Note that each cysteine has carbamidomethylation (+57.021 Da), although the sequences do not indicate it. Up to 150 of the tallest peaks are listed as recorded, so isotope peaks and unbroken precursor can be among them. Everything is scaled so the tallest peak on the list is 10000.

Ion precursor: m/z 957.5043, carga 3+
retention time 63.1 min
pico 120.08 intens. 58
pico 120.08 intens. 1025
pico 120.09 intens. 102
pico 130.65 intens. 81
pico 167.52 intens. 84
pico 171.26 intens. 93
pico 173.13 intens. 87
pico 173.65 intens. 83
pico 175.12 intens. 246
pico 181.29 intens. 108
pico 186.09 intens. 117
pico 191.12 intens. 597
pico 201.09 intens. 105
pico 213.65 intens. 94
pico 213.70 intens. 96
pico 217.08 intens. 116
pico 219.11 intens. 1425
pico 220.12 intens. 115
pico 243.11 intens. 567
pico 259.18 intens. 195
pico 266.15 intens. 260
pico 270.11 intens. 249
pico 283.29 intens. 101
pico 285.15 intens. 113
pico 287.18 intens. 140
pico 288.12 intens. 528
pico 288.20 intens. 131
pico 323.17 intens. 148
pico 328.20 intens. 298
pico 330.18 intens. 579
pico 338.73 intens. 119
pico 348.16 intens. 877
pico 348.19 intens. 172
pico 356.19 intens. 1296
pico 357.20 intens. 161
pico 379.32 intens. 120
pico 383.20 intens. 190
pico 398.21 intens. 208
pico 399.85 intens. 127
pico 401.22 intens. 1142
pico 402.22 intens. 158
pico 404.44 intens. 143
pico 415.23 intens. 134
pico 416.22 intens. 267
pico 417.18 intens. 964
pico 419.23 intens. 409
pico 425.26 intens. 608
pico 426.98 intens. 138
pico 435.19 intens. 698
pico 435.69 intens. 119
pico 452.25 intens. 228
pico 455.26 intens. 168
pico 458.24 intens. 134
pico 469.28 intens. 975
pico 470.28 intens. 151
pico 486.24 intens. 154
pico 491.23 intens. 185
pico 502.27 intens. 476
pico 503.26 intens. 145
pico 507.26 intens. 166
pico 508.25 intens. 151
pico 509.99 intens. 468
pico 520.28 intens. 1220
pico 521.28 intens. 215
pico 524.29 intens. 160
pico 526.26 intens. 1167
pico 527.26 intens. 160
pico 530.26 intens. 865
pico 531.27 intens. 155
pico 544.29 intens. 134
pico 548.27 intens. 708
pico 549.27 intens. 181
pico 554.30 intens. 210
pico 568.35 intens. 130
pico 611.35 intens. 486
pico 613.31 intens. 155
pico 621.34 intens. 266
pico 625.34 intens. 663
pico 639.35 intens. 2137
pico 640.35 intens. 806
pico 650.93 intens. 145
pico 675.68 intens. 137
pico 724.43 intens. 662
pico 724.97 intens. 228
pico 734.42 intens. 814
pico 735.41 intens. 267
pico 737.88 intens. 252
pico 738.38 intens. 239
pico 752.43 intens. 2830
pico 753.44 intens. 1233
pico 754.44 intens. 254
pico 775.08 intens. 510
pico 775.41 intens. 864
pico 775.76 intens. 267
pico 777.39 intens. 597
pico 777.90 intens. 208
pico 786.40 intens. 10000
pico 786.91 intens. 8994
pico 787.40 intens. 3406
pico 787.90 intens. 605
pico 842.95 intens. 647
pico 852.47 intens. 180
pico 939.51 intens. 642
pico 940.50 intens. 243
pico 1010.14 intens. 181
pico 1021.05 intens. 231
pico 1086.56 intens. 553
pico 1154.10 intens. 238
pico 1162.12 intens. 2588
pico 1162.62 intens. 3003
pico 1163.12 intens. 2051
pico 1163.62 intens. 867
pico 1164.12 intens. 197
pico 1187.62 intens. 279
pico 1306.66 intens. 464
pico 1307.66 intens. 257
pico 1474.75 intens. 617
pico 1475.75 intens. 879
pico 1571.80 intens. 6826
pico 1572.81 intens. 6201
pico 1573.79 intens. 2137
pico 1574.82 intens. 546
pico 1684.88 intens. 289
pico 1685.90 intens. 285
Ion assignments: y(14)^2 at 786.40 | y(14)^2+i at 786.91 | y(14) at 1571.80 | y(14)+i at 1572.81 | y(14)^2+2i at 787.40 | y(22)^2+i at 1162.62 | y(22)^2 at 1162.12 | y(22)^2+2i at 1163.12 | b(2) at 219.11 | int GGQI at 356.19 | a(5) at 520.28 | int PSVGGQ at 526.26 | imm F at 120.08 | b(4)-H2O at 417.18 | y(13)+i at 1475.75 | b(3) at 348.16 | y(22)^2+3i at 1163.62 | b(5)-H2O at 530.26 | b(5) at 548.27 | b(4) at 435.19 | y(5) at 625.34 | y(15)^2 at 842.95 | y(8) at 939.51 | y(13) at 1474.75 | y(3) at 425.26 | y(14)^2+3i at 787.90 | a(2) at 191.12 | y(14)-H2O^2 at 777.39 | int GGQ at 243.11 | y(9) at 1086.56 | int AES at 288.12 | y(11) at 1306.66 | y(15) at 1684.88 | y(15)+i at 1685.90 | int PPA at 266.15 | y(11)+i at 1307.66 | y(13)^2 at 737.88 | int AES-H2O at 270.11 | y(1) at 175.12 | y(4) at 554.30 | int PSVGG at 398.21 | y(14)-H2O^2+i at 777.90 | y(7) at 852.47 | int GGQI+i at 357.20 | int PSVGGQ+i at 527.26 | b(5)-H2O+i at 531.27 | int PPAGY at 486.24 | int PPAG at 323.17 | y(2) at 288.20 | int GQ at 186.09 | int ES at 217.08 | b(2)+i at 220.12 | int AE at 201.09
Putative peptide: FAESLPSVGGQIIPPAGYFSQVAEHIR - near certain
Mods: none
Calculated mass: 2869.4763 Da
Precursor mass error: +5.1 ppm
Order not shown by the fragments: F1-A2, P6-I12, P15-A16, G17-Y18, Q21-V22

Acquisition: The sample was obtained from Homo sapiens. For these spectra the fragmentation method was HCD.